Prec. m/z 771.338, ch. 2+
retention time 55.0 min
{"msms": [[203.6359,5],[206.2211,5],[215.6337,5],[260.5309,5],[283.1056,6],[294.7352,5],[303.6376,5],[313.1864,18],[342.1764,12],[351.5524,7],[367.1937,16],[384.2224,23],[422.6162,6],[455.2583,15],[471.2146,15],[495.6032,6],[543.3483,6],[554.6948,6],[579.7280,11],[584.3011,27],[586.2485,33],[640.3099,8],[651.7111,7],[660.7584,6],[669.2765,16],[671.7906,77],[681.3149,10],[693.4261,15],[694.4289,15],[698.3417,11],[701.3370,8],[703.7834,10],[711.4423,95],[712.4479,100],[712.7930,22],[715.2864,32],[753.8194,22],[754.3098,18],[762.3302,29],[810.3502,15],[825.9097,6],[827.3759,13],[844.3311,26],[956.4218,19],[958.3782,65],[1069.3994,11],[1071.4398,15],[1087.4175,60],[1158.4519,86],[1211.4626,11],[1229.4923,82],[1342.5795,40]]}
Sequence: AQIAAENEEDEHSV (99%)
Modified residues: none
Molecular formula: C62H96N18O28
Explained intensity: 70%
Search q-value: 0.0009
Protein match: Rho GDP-dissociation inhibitor 1 (ARHGDIA, P52565)
Protein's organism: Homo sapiens
Neutral mass: 1540.661 Da
Order taken from the database: A1-Q2
Fragment assignments: 1158.4519 y10+, 1229.4923 y11+, 671.7906 y12++, 958.3782 y8+, 1087.4175 y9+, 1342.5795 y12+, 586.2485 y5+, 715.2864 y6+, 762.3302 precursor-H2O++, 584.3011 b6+, 844.3311 y7+, 384.2224 b4+, 712.7930 b13++, 956.4218 b9+, 313.1864 b3+, 367.1937 b4-NH3+, 669.2765 b12++, 810.3502 b8-NH3+, 1071.4398 b10+, 471.2146 y4+, 455.2583 b5+, 827.3759 b8+, 342.1764 y3+, 579.7280 y10++, 1211.4626 y11-H2O+, 1069.3994 y9-H2O+, 698.3417 b7+, 681.3149 b7-NH3+, 703.7834 b13-H2O++, 660.7584 b12-NH3++

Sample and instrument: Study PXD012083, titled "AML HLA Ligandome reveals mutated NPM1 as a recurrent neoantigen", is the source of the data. The sample material stems from Homo sapiens. Experimental condition: material: peripheral blood mononuclear cells; clinical group: acute myeloid leukemia; extract: HLA-bound peptides (immunoprecipitation). No digest: the peptides were measured without adding a protease. Fragment ions were generated by CID.